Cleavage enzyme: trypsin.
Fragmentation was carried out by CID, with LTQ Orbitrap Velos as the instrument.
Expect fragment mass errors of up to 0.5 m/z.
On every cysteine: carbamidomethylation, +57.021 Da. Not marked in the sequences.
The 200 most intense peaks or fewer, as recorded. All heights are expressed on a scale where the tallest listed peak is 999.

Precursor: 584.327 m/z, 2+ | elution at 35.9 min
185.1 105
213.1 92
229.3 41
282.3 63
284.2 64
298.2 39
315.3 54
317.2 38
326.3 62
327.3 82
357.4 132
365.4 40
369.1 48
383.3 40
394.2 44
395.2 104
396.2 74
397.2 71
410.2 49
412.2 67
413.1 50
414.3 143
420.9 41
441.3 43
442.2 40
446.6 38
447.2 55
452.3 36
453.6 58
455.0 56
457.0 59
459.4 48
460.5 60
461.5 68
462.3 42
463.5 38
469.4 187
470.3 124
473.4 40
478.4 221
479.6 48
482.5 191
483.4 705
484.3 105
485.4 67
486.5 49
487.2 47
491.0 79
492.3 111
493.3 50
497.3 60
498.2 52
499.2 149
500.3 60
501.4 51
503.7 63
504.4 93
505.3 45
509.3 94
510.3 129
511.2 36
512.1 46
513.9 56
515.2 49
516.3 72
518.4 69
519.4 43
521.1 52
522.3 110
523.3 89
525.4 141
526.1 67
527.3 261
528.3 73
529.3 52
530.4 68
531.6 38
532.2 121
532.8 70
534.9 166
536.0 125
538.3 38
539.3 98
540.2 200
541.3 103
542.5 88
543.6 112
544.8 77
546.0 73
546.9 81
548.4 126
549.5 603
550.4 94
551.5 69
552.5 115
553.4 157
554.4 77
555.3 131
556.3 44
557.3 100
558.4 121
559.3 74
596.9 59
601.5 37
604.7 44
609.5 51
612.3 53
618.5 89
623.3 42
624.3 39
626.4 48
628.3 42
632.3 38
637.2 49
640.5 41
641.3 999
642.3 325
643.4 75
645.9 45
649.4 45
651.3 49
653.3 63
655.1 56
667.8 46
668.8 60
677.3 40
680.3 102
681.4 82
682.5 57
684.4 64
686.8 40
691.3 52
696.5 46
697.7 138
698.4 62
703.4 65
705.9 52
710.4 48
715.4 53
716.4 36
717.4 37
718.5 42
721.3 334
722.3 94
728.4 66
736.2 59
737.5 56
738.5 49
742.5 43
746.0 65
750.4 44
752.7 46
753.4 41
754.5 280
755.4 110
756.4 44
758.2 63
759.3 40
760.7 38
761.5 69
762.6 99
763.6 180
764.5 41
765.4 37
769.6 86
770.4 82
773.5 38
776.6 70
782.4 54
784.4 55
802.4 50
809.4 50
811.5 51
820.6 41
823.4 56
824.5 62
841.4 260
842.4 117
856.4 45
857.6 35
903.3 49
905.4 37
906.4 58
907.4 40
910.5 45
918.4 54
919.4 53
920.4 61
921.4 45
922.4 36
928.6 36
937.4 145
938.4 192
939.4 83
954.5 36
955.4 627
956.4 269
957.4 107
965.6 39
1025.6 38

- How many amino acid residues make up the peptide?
  Peptide length = 10 residues.

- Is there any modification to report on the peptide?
  Yes, the following: a heavy SILAC label on K10.

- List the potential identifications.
  * VLNSLTQQEK(+8) (confidence 0.99)

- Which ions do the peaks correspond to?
  284.2  y2
412.2  y3
540.2  y4
641.3  y5
754.5  y6
841.4  y7
955.4  y8
478.4  y8^2+
534.9  y9^2+
213.1  b2
327.3  b3
414.3  b4
527.3  b5
628.3  b6
395.2  y3-17
522.3  y4-18
937.4  y8-18
938.4  y8-17
509.3  b5-18
510.3  b5-17
185.1  a2
511.2  b5-17 iso1
528.3  b5 iso1
642.3  y5 iso1
755.4  y6 iso1
842.4  y7 iso1
939.4  y8-17 iso1
956.4  y8 iso1

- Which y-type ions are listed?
  y2, y3, y4, y5, y6, y7, y8 and y9.